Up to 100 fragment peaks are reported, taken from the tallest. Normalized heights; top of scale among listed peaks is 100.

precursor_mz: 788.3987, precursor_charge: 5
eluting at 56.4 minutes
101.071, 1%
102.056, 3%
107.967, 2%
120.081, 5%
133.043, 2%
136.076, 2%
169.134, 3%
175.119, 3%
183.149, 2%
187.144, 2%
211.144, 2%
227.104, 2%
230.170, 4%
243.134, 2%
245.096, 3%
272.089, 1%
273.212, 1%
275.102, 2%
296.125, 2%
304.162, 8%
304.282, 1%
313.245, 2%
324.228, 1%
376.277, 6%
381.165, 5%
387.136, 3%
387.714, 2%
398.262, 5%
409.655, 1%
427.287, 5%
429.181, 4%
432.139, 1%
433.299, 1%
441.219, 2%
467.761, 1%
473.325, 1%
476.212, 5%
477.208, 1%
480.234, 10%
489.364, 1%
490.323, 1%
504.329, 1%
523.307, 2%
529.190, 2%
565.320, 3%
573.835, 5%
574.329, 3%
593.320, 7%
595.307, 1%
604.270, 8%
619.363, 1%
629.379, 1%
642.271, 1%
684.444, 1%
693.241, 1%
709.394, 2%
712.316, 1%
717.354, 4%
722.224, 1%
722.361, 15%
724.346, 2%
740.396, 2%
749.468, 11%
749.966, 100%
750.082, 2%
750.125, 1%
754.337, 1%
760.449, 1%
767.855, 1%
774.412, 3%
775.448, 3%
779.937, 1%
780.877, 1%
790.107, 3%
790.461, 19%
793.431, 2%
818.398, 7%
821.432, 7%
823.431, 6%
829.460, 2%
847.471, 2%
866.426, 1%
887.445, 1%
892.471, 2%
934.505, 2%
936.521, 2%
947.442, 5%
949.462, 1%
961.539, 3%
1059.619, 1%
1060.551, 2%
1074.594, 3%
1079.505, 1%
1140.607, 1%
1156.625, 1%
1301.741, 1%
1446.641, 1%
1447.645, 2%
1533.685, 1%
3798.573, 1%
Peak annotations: {"imm. Q": 101.07, "imm. E": 102.06, "imm. C(cam)": 133.04, "y1": 175.12, "whole tag": 230.17, "y2": 304.16, "b1": 381.17, "PEC(cam) internal": 387.14, "PSPM(ox) internal": 429.18, "PM(ox)PV internal": 441.22, "y4": 476.21, "b2": 480.23, "a3": 565.32, "b3": 593.32, "y5": 604.27, "SK(tmt)PS internal": 629.38, "y6": 717.35, "b4": 722.36, "a5": 793.43, "y7": 818.40, "b5": 821.43, "b6": 934.51, "y8": 947.44, "y19++": 1079.51, "y12": 1446.64, "y12 iso1": 1447.65, "y13": 1533.69}
Proposed peptide: (tmt)-C(triox)VLEVISDSLSK(tmt)PSPM(ox)PVSPEC(cam)LETLQGDER
Probability correct: 60%
Other possibilities: (tmt)-C(triox)VLEVISDSLSK(tmt)PSP(ox)MPVSPEC(cam)LETLQGDER, 10%; (tmt)-C(triox)VLEVISDSLSK(tmt)PSPMP(ox)VSPEC(cam)LETLQGDER, 10%; (tmt)-C(triox)VLEVISDSLSK(tmt)P(ox)SPMPVSPEC(cam)LETLQGDER, 10%
The fragments leave the site open.
Taxon: Rattus norvegicus
Neutral mass: 3936.957 Da

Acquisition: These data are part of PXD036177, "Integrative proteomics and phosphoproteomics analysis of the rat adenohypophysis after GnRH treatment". The origin of the sample is Rattus norvegicus. Sample details: material: adenohypophysis; multiplexed conditions: negative control and GnRH (gonadorelin) treated. The digest was prepared with trypsin. Instrument = Q Exactive HF; fragmentation = HCD.